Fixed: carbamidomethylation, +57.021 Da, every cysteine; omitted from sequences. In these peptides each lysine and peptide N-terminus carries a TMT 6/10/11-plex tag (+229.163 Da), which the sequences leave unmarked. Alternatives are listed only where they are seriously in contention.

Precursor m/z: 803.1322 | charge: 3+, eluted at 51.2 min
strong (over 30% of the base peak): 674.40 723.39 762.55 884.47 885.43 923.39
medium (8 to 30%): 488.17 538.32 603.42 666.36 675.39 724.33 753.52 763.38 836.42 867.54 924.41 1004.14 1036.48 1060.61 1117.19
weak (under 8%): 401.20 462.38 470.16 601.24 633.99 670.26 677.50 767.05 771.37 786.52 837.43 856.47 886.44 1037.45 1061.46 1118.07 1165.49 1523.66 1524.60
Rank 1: LFLAPLPCTELSLGQHLLR
Match confidence: confident, 99%
Alternatives: -
Modifications: only the fixed ones | Matched intensity: 89% | Cleavages seen: 15 of 18 | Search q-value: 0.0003
Annotated peaks:
mz,ion
401.20,y3 +LLR
538.32,y4 +H
666.36,y5 +Q
723.39,y6 +G
836.42,y7 +L
923.39,y8 +S
1036.48,y9 +L
1165.49,y10 +E
633.99,y11^2+ +T
1523.66,y13 +PC
762.55,y13^2+
867.54,y15^2+ +PL
603.42,b3 +LFL
674.40,b4 +A
771.37,b5 +P
884.47,b6 +L
786.52,b12^2+
1004.14,b16^2+
1060.61,b17^2+ +L
1117.19,b18^2+ +L
677.50,b10-H2O^2+
856.47,a6
753.52,y13-H2O^2+ or b5-H2O
675.39,b4 13C
724.33,y6 13C
837.43,y7 13C
885.43,b6 13C
924.41,y8 13C
1037.45,y9 13C
1524.60,y13 13C

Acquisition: This sample is of Homo sapiens origin. Experimental condition: material: cultured cells (cell lysate); medium: RPMI with 10% FBS. The sample was digested using trypsin. Mass spectrometer: Orbitrap Fusion Lumos. Fragmentation method: CID. Fragment m/z values are accurate only to about 0.5.